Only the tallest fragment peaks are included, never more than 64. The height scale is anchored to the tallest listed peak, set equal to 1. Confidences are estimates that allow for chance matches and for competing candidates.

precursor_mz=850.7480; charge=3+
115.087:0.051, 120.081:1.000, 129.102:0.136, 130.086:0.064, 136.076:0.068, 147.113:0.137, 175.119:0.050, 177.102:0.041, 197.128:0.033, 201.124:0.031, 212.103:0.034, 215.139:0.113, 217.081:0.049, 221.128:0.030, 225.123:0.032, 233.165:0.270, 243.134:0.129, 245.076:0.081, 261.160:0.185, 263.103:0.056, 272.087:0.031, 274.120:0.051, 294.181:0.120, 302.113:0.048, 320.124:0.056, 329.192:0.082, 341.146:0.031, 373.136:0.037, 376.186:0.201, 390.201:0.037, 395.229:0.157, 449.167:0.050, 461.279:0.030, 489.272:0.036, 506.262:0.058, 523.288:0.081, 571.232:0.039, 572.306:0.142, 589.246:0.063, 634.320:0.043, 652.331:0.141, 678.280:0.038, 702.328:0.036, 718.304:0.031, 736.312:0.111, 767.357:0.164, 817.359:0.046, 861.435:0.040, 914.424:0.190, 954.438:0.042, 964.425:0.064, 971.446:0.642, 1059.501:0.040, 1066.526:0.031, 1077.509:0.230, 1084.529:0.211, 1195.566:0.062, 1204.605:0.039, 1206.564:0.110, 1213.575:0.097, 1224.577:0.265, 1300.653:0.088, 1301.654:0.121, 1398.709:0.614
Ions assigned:
y1	147.113
y2	294.181
y3	395.229
y4	523.288
y5	652.331
y6	767.357
y7	914.424
y8	971.446
y9	1084.529
y10	1213.575
b2	261.160
b3	376.186
b4	489.272
b7	861.435
b9	1077.509
b10	1224.577
y1-H2O	129.102
y1-NH3	130.086
y4-NH3	506.262
y5-H2O	634.320
y9-H2O	1066.526
y10-H2O	1195.566
b9-H2O	1059.501
b10-H2O	1206.564
a2	233.165
a4	461.279
int(LE-CO)	215.139
int(ES)	217.081
int(LE-H2O)	225.123
int(LE)	243.134
int(DE)	245.076
int(FD)	263.103
int(GFD)	320.124
int(DEQ)	373.136
int(EFL)	390.201
int(GFDE)	449.167
imm(F)	120.081
First choice: IFDIKDESEFLELGFDEQTFK
How sure: 0.99
Modifications: none; Chemical formula: C118H172N24O39; Precursor error: +0.3 ppm; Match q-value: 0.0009; Measured neutral mass: 2549.222 Da; Order not fixed by the main ion series: I1-F2, K5-E7, S8-E9

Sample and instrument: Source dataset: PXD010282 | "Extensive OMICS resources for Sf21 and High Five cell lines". The study's record names Spodoptera frugiperda and Trichoplusia ni. The peptides come from proteins digested with trypsin. Fragment peaks have been charge-reduced to 1+ wherever their charge could be determined.